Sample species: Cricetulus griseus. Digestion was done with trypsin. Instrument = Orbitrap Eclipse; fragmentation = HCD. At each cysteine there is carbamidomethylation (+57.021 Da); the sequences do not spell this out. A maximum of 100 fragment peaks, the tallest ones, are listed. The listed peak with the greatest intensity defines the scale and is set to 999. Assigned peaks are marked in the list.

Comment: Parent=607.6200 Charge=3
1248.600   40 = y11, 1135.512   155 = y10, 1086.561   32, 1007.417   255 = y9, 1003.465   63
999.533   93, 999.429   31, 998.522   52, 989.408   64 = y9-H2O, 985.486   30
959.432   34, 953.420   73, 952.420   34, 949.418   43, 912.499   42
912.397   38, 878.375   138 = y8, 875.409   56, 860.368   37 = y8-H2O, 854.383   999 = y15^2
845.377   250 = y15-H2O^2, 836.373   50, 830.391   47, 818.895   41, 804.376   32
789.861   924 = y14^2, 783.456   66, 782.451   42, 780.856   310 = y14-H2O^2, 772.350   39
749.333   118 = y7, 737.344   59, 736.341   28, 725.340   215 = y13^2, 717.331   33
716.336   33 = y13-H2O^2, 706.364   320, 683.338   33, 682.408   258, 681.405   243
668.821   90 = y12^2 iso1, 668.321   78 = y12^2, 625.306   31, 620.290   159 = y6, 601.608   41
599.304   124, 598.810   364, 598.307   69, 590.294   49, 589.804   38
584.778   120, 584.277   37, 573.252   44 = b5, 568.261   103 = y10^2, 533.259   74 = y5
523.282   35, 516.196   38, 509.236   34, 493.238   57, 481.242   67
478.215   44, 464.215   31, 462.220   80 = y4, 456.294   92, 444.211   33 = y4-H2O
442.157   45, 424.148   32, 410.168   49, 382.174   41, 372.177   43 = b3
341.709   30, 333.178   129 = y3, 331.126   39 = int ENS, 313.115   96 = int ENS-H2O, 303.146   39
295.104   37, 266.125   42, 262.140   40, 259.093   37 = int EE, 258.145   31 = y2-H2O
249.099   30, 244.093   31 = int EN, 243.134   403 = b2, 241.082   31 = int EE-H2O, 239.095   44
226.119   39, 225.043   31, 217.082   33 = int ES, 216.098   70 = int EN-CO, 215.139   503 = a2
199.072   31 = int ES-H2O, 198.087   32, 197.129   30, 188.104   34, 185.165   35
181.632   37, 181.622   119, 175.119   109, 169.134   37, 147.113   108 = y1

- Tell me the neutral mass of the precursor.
  With 1.00728 as the proton mass, (m/z − 1.00728) × 3 = 1819.838 Da.

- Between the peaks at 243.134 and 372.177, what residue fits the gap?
  The separation is 129.043, consistent with glutamate (E) at residue mass 129.043.

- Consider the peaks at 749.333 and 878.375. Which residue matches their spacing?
  The distance between the peaks is 129.042, which fits the residue mass of glutamate (E), 129.043.

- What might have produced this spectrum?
  IEENSLKEEESAEGEK, probability 99%

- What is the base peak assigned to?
  The signal at m/z 854.383 corresponds to y15^2, namely the last 15 residues (EENSLKEEESAEGEK), charge 2+.

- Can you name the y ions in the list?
  y1, y3, y4, y5, y6, y7, y8, y9, y10, y11, y12, y13, y14 and y15.